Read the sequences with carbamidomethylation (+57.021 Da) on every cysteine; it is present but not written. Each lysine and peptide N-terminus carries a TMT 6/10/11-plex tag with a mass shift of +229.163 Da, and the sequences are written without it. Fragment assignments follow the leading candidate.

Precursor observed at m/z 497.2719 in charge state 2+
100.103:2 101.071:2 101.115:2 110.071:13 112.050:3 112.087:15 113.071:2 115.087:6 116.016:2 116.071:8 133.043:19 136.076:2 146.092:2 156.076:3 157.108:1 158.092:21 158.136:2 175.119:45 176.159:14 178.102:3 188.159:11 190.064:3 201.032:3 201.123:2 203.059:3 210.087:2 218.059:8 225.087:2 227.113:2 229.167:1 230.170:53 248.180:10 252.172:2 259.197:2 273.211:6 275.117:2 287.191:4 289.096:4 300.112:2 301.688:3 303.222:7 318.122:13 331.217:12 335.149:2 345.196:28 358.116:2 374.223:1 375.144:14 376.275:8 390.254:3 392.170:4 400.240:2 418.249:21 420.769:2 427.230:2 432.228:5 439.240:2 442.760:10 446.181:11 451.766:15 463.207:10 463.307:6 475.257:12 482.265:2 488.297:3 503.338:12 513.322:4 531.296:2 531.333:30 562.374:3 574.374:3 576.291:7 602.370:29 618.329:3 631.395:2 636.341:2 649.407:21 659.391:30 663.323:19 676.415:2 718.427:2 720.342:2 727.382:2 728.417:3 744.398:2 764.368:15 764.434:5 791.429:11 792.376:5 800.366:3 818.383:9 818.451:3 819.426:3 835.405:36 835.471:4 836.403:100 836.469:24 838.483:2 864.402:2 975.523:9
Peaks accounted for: {"y1 +R": 175.119, "y2 +C": 335.149, "y3 +G": 392.170, "y4 +A": 463.207, "y5 +I": 576.291, "y6 +S": 663.323, "b1 +T": 331.217, "b2 +S": 418.249, "b3 +I": 531.333, "b4 +A": 602.370, "b5 +G": 659.391, "b6 +C": 819.426, "y1-18": 157.108, "y1-17": 158.092, "y2-17": 318.122, "y3-17": 375.144, "y4-17": 446.181, "b2-18": 400.240, "b3-18": 513.322, "a1": 303.222, "a2": 390.254, "a3": 503.338, "a4": 574.374, "a5": 631.395, "a6": 791.429, "int. AGC": 289.096, "imm. R-17": 112.087, "imm. C(cam)": 133.043, "tag ion": 230.170}
Candidates, best first:
- TSIAGCR (0.99)
PTMs: only the fixed ones
Monoisotopic mass: 992.5276 Da
Precursor error: +1.7 ppm
Protein: Eukaryotic translation initiation factor 6 (EIF6, A7RHF7)
Protein positions: 51-57
Organism: Nematostella vectensis
Observed mass: 992.529 Da
Residues the ladder does not order: none

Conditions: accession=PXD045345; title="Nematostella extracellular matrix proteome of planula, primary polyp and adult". The sample was sourced from Nematostella vectensis. Experimental condition: material: decellularized mesoglea (extracellular matrix). Proteins were proteolysed with trypsin. Acquisition was done on Q Exactive.